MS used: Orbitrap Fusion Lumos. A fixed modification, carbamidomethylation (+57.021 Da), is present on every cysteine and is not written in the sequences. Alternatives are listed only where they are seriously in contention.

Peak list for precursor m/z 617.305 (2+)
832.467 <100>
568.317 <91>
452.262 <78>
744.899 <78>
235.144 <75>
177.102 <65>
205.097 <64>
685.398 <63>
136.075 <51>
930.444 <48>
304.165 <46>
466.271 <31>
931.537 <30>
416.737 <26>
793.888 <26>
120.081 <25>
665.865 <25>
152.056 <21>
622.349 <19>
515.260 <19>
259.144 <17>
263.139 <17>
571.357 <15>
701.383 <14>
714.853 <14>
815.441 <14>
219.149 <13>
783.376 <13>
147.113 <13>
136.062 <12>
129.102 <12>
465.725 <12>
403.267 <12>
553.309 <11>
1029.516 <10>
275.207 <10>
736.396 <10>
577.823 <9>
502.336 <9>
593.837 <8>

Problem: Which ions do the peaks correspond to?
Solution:
ion	m/z
y1	147.11
y2	275.21
y3	403.27
y4	502.34
y6	783.38
y7	930.44
y7²⁺	465.73
y8	1029.52
y8²⁺	515.26
b2	205.10
b3	304.17
y1-H2O	129.10
y5-H3PO4	571.36
y6-H3PO4	685.40
y7-H3PO4	832.47
y7-H3PO4²⁺	416.74
y8-H3PO4	931.54
y8-H3PO4²⁺	466.27
a2	177.10
precursor-H3PO4²⁺	568.32
F immonium	120.08

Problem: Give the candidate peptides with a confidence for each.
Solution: GFVFNS(ph)VQKK, probability 99%

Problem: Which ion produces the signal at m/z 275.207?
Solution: The ion y2 gives the peak at m/z 275.207; it corresponds to the last 2 residues (KK), charge 1+.

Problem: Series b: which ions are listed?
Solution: b2 and b3.

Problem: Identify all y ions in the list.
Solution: y1, y2, y3, y4, y6, y7 and y8.